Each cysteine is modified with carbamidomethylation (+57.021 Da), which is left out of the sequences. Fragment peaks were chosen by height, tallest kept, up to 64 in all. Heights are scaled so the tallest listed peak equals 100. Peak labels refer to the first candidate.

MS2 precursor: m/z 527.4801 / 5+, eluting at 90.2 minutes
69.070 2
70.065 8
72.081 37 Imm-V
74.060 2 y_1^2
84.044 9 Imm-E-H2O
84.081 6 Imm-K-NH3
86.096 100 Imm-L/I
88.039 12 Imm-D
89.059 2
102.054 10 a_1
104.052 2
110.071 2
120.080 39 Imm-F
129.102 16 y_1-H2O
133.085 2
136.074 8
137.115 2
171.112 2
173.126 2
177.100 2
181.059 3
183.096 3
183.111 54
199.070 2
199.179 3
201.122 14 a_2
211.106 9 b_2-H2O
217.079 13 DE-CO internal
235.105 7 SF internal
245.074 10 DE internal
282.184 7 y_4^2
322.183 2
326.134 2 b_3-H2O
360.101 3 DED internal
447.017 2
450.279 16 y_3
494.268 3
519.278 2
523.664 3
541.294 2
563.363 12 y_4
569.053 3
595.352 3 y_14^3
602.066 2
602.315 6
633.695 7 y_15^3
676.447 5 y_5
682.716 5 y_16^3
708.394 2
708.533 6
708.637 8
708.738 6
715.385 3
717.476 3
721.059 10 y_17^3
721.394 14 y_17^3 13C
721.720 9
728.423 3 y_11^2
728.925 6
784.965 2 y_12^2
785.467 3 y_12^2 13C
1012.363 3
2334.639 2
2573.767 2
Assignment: EVDEDFDSKLSFREFLLIFRK [very high]
Formula: C122H185N29O36 | Calculated monoisotopic mass: 2632.3537 Da | Source protein: EF-hand domain-containing protein D2 (EFHD2, Q96C19) | Protein positions: 139-159 | Organism: Homo sapiens | Measured neutral mass: 2632.364 Da | Order not shown by the fragments: E1-E4, S8-K9, S11-L16, F19-R20

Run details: Sample source (organism): Homo sapiens. Sample conditions: strain: U2OS; material: cells; method: SILAC labelling, Q Exactive. The enzyme used for digestion was trypsin. MS2 fragmentation method: HCD.